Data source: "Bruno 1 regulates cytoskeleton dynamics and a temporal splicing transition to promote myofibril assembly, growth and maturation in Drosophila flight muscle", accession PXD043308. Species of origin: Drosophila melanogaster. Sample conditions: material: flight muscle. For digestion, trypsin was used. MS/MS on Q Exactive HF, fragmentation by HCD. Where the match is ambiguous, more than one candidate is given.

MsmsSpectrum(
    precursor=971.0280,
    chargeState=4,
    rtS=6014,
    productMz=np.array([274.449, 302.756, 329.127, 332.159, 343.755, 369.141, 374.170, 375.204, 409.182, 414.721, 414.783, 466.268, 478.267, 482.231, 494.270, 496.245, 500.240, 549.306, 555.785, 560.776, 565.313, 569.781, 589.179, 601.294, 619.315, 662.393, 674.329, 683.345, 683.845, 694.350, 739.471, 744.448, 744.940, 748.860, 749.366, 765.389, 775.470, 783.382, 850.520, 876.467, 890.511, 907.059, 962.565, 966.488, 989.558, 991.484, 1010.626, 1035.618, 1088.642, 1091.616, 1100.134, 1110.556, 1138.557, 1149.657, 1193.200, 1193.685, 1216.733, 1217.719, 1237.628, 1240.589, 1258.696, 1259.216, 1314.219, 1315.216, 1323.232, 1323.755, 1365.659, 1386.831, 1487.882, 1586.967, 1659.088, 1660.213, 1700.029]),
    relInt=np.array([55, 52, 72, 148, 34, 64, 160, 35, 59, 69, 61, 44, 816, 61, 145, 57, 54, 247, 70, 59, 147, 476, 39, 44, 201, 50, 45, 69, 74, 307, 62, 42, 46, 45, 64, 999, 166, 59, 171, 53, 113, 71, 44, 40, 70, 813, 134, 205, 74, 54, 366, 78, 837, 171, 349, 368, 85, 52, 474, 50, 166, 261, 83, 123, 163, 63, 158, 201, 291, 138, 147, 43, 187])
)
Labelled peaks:
mz,ion
478.267,y_4
549.306,y_5 +A
662.393,y_6 +L
775.470,y_7 +L
890.511,y_8 +D
989.558,y_9 +V
1088.642,y_10 +V
1216.733,y_11 +K
1386.831,y_13 +GI
1487.882,y_14 +T
744.448,y_14^2
1586.967,y_15 +V
1700.029,y_16 +L
850.520,y_16^2
907.059,y_17^2 +I
1035.618,y_19^2 +QE
1100.134,y_20^2 +E
1149.657,y_21^2 +V
1193.200,y_22^2 +S
1258.696,y_23^2 +M
494.270,b_5
565.313,b_6 +A
694.350,b_7 +E
765.389,b_8 +A
991.484,b_10 +PE
496.245,b_10^2
1138.557,b_11 +F
569.781,b_11^2
1237.628,b_12 +V
619.315,b_12^2
1365.659,b_13 +Q
683.345,b_13^2
748.860,b_14^2 +M
962.565,y_18-H2O^2
1091.616,y_20-NH3^2
1314.219,y_24-NH3^2
560.776,b_11-H2O^2
674.329,b_13-H2O^2
783.382,b_15-H2O^2
1110.556,a_11
332.159,internal-APY
374.170,internal-PEF
375.204,internal-FVQ
409.182,internal-HAEA
601.294,internal-PEFVQ
683.845,b_13^2 isotope
749.366,b_14^2 isotope
Top candidate: TAAIHAEAPEFVQMSVEQEILVTGIKVVDLLAPYAK - secure, 99%
Matched intensity: 81%; Bond coverage: 25 of 35; Protein: ATP synthase subunit beta, mitochondrial (ATPsynbeta, Q05825); Protein positions: 140-175; Protein's organism: Drosophila melanogaster; Stretches of unproven order: T1-H5, P9-E10, Q18-E19, G24-I25, P33-K36